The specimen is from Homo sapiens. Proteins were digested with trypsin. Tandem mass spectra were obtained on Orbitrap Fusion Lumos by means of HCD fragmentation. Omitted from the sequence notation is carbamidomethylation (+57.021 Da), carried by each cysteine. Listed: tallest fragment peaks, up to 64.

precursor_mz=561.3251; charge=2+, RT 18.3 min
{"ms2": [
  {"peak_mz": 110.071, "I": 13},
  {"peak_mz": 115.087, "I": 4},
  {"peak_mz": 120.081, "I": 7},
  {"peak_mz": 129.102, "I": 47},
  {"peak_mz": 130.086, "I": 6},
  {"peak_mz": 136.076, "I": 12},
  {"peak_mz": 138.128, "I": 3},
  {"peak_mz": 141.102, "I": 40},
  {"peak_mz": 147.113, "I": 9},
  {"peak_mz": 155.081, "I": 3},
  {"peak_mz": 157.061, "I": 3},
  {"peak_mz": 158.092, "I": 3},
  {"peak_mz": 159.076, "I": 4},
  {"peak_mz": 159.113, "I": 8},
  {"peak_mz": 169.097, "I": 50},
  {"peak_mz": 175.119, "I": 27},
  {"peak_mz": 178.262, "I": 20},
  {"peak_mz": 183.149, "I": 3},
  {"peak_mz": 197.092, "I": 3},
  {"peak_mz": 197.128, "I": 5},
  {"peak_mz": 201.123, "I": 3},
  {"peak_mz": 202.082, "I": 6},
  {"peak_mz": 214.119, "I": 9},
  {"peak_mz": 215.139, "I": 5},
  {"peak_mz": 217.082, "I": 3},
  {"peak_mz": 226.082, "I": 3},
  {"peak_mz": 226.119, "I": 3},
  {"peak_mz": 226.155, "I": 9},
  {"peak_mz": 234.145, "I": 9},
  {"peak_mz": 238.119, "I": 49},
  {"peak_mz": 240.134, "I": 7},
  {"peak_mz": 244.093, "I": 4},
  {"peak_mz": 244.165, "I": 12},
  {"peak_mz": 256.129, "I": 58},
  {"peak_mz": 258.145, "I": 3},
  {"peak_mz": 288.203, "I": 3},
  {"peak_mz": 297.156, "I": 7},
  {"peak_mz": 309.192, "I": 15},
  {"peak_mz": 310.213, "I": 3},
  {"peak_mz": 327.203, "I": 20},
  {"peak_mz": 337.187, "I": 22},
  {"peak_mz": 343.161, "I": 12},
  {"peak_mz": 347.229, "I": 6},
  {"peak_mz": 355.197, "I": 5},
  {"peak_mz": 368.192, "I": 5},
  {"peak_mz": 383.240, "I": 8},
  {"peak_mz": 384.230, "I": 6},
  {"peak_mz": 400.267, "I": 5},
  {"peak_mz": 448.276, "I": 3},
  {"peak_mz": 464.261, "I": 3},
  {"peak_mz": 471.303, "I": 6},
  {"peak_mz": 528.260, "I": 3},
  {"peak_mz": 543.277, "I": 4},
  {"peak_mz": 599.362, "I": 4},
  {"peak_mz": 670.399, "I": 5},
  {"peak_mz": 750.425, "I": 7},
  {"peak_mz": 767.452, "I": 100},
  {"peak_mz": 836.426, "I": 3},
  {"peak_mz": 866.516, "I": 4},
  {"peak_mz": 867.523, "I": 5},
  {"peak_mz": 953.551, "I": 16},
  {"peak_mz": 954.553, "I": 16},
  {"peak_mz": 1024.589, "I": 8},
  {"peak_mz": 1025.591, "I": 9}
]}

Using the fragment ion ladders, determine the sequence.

Charge 2+ and m/z 561.3251 put the neutral mass of the precursor at 1120.636 Da.

y series from the C-terminal end, starting value H2O + H+ (19.018):
y1 175.119: +156.101 = R
y3 400.267: +225.148 = a gap, perhaps K + P
y4 471.303: +71.036 = A
y5 599.362: +128.059 = Q
y6 670.399: +71.037 = A
y7 767.452: +97.053 = P
y8 866.516: +99.064 = V
y9 953.551: +87.035 = S
y10 1024.589: +71.038 = A
Final y -> MH+: 97.05 = P

b ladder (N-terminus first), start = proton (1.007):
b2 169.097: +168.090 = a gap, perhaps A + P
b3 256.129: +87.032 = S
b4 355.197: +99.068 = V

Together the steps give PASVPAQA[225.148 Da]R, with each open stretch written as its mass.

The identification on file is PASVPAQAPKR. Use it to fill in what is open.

225.148 Da is PK, whose residues add up to 225.148.
The peptide's calculated mass is 1120.635 Da.

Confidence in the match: 0.99
Annotation:
ion	m/z
a2	141.102
y1-NH3	158.092
int. AS	159.076
b2	169.097
y1	175.119
int. VP	197.128
int. PK	226.155
b3-H2O	238.119
int. ASV-H2O	240.134
b3	256.129
int. ASV	258.145
int. PAQ	297.156
a4	327.203
b4-H2O	337.187
b4	355.197
int. PAQA	368.192
y3-NH3	383.240
y7²⁺	384.230
y3	400.267
y4	471.303
y5	599.362
y6	670.399
y7-NH3	750.425
y7	767.452
y8	866.516
y9	953.551
y9 13C	954.553
y10	1024.589
y10 13C	1025.591